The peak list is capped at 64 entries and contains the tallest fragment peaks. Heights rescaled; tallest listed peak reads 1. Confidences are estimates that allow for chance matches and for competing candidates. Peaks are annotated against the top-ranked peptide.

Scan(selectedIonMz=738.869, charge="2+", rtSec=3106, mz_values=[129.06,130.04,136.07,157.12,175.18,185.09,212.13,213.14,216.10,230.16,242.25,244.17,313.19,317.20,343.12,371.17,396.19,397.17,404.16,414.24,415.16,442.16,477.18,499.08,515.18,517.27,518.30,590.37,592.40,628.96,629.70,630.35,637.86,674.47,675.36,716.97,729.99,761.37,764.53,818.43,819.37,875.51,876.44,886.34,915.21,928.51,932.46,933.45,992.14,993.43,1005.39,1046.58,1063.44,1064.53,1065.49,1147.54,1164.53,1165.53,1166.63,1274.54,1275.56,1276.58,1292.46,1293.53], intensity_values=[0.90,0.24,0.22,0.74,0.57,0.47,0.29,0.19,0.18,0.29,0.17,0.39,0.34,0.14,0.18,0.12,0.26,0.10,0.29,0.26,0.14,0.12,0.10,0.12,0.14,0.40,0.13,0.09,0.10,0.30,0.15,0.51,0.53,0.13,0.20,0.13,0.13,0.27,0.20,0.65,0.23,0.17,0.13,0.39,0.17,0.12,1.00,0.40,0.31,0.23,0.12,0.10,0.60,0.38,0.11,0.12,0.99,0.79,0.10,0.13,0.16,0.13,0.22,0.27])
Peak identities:
175.18: y1 +R
404.16: y3 +ND
517.27: y4 +L
630.35: y5 +L
761.37: y6 +M
818.43: y7 +G
932.46: y8 +N
1063.44: y9 +M
1164.53: y10 +T
1292.46: y11 +Q
185.09: b2 +AI
313.19: b3 +Q
414.24: b4 +T
1147.54: y10-NH3
1274.54: y11-H2O
1275.56: y11-NH3
396.19: b4-H2O
157.12: a2 or y1-H2O
729.99: prec-H2O²⁺
518.30: y4 isotope
819.37: y7 isotope
933.45: y8 isotope
1064.53: y9 isotope
1165.53: y10 isotope
1276.58: y11-NH3 isotope
Matches:
* AIQTMNGMLLNDR	0.99
Mods: none
Chemical formula: C60H105N19O20S2
Theoretical neutral mass: 1475.7225 Da
Cleavages seen: 10 of 12

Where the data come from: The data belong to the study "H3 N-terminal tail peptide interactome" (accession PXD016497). Sample source (organism): Xenopus laevis. Recorded for this sample: material: egg extract; extract: biotinylated H3.3 N-terminal tail peptide pull-down, streptavidin beads. The enzyme used for digestion was trypsin. Acquired on Orbitrap Fusion with HCD. Fragments were measured at unit resolution, so match them within 0.5 m/z.